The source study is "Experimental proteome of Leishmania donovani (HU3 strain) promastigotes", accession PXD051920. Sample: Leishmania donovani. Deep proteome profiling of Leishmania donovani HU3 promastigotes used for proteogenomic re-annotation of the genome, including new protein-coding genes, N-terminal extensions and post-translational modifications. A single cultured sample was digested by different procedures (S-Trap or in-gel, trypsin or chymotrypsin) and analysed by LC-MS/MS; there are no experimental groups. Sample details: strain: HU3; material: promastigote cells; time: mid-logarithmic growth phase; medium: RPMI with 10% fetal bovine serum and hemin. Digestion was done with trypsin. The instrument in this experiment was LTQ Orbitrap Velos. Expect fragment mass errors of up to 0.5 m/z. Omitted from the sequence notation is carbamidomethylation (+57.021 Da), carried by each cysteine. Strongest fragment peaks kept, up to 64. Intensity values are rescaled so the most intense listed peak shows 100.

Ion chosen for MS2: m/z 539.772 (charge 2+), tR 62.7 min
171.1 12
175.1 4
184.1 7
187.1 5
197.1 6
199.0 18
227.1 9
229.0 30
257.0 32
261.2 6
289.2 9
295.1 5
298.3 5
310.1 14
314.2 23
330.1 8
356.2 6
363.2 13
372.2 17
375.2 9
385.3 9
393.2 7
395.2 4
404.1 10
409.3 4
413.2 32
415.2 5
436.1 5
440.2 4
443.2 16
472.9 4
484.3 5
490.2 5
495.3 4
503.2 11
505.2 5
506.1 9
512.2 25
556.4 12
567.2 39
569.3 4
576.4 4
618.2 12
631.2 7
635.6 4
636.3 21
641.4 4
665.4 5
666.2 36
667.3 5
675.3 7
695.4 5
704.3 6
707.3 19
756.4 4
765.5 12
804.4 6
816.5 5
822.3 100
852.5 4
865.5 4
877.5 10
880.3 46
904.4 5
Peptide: IE(me)DALCSTR, probability 0.90
Modified residues: methylation on E2
Elemental formula: C43H75N13O17S
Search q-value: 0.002
Taxon: Leishmania donovani
Interpreted peaks: y1 175.1, a2 229.0, b2 257.0, y3 363.2, b3 372.2, a4 415.2, b4 443.2, y4-H2O 505.2, y4-NH3 506.1, b5 556.4, y5-H2O 618.2, y5 636.3, y6 707.3, y7 822.3, b8 904.4